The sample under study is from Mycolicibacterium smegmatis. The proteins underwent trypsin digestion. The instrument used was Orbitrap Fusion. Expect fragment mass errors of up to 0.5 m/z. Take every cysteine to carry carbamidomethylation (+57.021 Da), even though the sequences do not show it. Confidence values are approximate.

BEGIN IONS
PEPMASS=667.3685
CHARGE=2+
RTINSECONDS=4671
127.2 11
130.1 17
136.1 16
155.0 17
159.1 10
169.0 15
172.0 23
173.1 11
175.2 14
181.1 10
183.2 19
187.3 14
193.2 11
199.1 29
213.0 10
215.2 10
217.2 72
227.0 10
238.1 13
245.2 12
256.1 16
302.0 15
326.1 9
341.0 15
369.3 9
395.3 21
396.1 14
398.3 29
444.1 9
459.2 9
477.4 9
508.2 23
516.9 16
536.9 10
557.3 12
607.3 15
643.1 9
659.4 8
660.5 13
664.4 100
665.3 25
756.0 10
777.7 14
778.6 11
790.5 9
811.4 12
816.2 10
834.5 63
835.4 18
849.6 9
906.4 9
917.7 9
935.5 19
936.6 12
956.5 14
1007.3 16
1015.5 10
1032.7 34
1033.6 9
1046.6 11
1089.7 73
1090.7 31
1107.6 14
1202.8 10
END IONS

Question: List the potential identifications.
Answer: MLGPTGIGVLYGR
Estimated confidence: 99%
Not ruled out: none in contention

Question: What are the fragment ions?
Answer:
ion	m/z
imm Y	136.1
y1+	175.2
y2-NH3+	215.2
a2+	217.2
b2+	245.2
y3+	395.3
y4+	508.2
y10++	516.9
b6+	557.3
y5+	607.3
y6+	664.4
y6+ M+1	665.3
y8+	834.5
y8+ M+1	835.4
y9+	935.5
y9+ M+1	936.6
y10+	1032.7
y10+ M+1	1033.6
y11+	1089.7
y11+ M+1	1090.7
y12+	1202.8

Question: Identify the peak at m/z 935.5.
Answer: Ion y9+ is the peak at m/z 935.5: the last 9 residues (TGIGVLYGR), charge 1+.

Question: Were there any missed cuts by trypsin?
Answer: Count: 0.